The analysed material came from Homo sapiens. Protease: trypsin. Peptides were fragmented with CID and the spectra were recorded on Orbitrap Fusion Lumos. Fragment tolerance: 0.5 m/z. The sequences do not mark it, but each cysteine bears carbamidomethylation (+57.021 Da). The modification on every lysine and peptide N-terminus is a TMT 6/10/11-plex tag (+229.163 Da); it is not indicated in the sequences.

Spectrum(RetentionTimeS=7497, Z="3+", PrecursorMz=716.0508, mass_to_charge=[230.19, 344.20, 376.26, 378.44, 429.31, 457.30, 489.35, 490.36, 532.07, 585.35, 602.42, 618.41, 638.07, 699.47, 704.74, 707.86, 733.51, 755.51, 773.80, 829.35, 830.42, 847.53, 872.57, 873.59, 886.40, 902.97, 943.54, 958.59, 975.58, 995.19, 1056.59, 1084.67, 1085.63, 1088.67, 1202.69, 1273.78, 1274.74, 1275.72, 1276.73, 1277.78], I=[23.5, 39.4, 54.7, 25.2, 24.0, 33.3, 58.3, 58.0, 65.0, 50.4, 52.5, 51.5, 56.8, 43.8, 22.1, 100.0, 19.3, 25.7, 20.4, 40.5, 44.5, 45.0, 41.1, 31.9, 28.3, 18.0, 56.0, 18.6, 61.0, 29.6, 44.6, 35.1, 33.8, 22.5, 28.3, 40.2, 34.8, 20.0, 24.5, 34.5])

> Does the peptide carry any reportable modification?
None.

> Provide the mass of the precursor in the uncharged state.
2145.131 Da. Working: subtract the proton mass 1.00728 from the m/z, then multiply by 3.

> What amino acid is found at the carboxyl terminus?
K, lysine.

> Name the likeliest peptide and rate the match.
{"LIESLSPDFCHQNK": "99%"}

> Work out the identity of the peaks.
376.26	y1
490.36	y2
618.41	y3
755.51	y4
378.44	y4^2
638.07	y8^2
585.35	b3
872.57	b6
1084.67	b8
829.35	b12^2
886.40	b13^2